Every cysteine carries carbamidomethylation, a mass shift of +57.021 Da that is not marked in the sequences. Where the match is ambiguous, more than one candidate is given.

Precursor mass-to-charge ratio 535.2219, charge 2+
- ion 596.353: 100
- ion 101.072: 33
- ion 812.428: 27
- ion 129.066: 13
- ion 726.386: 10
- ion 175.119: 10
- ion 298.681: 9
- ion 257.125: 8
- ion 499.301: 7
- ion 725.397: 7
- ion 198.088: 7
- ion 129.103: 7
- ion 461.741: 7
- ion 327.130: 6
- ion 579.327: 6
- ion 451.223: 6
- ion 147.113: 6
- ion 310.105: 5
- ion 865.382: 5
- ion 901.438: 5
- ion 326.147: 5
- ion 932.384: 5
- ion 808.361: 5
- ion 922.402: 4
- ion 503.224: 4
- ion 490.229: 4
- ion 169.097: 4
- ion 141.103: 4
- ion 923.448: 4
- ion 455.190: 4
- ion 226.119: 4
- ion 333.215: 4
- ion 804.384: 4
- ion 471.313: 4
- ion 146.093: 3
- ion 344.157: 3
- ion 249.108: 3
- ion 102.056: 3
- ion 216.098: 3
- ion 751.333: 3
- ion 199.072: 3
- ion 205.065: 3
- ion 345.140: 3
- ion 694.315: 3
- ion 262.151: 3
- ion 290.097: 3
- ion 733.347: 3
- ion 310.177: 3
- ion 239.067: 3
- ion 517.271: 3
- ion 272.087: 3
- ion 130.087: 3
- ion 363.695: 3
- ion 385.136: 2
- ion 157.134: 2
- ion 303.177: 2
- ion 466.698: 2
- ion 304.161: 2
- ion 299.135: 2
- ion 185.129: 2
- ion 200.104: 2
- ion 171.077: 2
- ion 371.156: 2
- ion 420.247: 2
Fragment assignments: 175.119 = y1, 304.161 = y2, 490.229 = y4, 694.315 = y6, 751.333 = y7, 808.361 = y8, 865.382 = y9, 922.402 = y10, 205.065 = b2, 198.088 = b3-64, 503.224 = parent-64^2, 102.056 = immonium E
Sequence: M(ox)GGGGGFGEER
Match probability: 0.90
PTMs: oxidation on M1; Elemental formula: C42H64N14O17S; Precursor mass error: -0.2 ppm; Protein: RNA-binding protein FUS (Q6J4Y8); Location: 440-450; Species: Gallus gallus

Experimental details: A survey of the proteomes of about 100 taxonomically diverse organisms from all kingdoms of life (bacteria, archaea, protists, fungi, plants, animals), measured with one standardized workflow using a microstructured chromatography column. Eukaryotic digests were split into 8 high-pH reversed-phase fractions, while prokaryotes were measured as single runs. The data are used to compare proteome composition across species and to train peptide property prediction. Sample details: organism: Gallus gallus; fraction: high-pH fraction 7. Enzyme used for proteolysis: trypsin. For these measurements the instrument was Q Exactive and fragmentation was done by HCD.